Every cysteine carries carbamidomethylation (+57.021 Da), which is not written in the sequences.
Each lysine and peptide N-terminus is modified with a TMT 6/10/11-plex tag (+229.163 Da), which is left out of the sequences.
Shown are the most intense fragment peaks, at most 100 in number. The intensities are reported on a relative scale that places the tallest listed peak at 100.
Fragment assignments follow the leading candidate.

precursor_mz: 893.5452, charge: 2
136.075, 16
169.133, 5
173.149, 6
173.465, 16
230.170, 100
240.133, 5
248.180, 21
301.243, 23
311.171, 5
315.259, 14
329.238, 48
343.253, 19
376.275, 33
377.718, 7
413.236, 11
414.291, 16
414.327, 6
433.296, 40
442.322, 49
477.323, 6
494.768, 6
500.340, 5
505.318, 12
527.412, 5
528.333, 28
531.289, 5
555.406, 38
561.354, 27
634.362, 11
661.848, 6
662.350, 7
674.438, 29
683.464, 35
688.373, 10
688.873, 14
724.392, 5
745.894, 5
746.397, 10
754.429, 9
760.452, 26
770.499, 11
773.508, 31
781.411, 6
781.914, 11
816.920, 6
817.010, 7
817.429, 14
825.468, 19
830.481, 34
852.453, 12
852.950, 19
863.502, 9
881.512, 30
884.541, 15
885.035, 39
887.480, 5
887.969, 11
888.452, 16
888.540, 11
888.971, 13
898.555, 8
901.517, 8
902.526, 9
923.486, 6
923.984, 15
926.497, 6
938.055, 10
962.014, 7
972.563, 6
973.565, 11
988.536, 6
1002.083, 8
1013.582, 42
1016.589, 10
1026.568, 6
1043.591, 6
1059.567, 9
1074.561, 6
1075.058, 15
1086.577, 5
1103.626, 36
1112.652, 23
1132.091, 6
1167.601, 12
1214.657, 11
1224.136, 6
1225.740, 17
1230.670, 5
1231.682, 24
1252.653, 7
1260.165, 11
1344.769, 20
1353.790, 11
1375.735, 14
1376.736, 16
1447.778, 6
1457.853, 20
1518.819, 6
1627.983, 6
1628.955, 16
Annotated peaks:
mz,ion
376.275,y1
433.296,y2
561.354,y3
674.438,y4
773.508,y5
888.540,y6
1016.589,y7
1103.626,y8
1231.682,y9
1344.769,y10
1457.853,y11
329.238,b1
442.322,b2
555.406,b3
683.464,b4
770.499,b5
898.555,b6
1013.582,b7
1112.652,b8
1225.740,b9
1353.790,b10
1214.657,y9-NH3
301.243,a1
414.327,a2
527.412,a3
884.541,parent-H2O(2+)
885.035,parent-NH3(2+)
230.170,intact tag
Proposed sequence: VLLQSQDVLQGK
Probability: 99%
PTMs: only the fixed ones
Theoretical neutral mass: 1785.0766 Da
Bond coverage: 11 of 11
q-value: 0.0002
Measured neutral mass: 1785.076 Da

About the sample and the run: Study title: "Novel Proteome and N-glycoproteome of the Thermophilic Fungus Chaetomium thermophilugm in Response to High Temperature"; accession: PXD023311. The biological source of the sample is Thermochaetoides thermophila. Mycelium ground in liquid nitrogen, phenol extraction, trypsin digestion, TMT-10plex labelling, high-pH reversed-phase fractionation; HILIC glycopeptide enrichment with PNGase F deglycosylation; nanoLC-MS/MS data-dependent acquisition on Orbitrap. Digestion was done with trypsin. Fragmentation was carried out by HCD, with Q Exactive Plus as the instrument.